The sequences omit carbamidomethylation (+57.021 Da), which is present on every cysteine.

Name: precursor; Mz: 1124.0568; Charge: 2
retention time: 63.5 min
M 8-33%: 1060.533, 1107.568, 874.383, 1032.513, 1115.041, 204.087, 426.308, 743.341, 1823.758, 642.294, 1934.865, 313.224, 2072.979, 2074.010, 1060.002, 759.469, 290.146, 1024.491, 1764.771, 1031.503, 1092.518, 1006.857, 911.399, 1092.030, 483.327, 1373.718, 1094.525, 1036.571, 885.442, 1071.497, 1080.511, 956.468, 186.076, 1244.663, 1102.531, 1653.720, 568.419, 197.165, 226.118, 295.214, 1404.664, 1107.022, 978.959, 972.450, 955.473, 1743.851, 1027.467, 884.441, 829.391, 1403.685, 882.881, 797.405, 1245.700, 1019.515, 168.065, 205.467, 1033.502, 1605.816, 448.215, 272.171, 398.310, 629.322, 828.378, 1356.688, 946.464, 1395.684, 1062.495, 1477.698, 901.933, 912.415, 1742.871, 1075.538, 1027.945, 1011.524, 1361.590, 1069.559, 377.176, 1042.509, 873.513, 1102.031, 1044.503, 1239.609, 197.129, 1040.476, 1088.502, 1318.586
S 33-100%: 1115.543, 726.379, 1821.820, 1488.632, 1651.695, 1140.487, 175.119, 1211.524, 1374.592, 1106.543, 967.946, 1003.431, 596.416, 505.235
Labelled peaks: 175.119 is y(1), 290.146 is y(2), 295.214 is b(3)-H2O, 313.224 is b(3), 377.176 is y(3), 398.310 is a(4), 426.308 is b(4), 448.215 is y(4), 483.327 is b(5), 505.235 is y(5), 568.419 is a(6), 596.416 is b(6), 642.294 is y(6), 743.341 is y(7), 759.469 is b(7), 873.513 is b(8), 874.383 is y(8), 882.881 is y(15)²⁺, 911.399 is y(16)²⁺, 967.946 is y(17)²⁺, 1003.431 is y(9), 1024.491 is y(18)²⁺, 1036.571 is b(9), 1060.002 is y(19)²⁺, 1115.041 is precursor-H2O²⁺, 1115.543 is precursor-NH3²⁺, 1140.487 is y(10), 1211.524 is y(11), 1244.663 is b(11), 1356.688 is b(12)-NH3, 1373.718 is b(12), 1374.592 is y(12), 1488.632 is y(13), 1605.816 is b(14), 1651.695 is y(14), 1742.871 is b(15), 1764.771 is y(15), 1821.820 is y(16), 1934.865 is y(17), 2072.979 is b(19)
Peptide candidates:
  KAIIGLYNYAHEMTHGASDR | 99%
Modified residues: none | Theoretical neutral mass: 2246.0902 Da | Precursor error: +3.9 ppm | Share of listed intensity explained: 57% | Backbone bonds with an ion: 19 of 19 | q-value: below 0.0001 | Source protein: Nck-associated protein 1 (NCKAP1, Q9Y2A7) | Order not fixed by the main ion series: none

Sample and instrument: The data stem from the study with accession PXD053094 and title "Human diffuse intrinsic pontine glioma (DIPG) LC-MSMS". Material from Homo sapiens was analysed. Experimental condition: material: anti-Flag immunoprecipitate from whole-cell lysate; extract: Flag affinity pull-down, SDS-PAGE gel bands. The peptides result from digestion with trypsin. How were the spectra acquired? On Q Exactive HF, using HCD.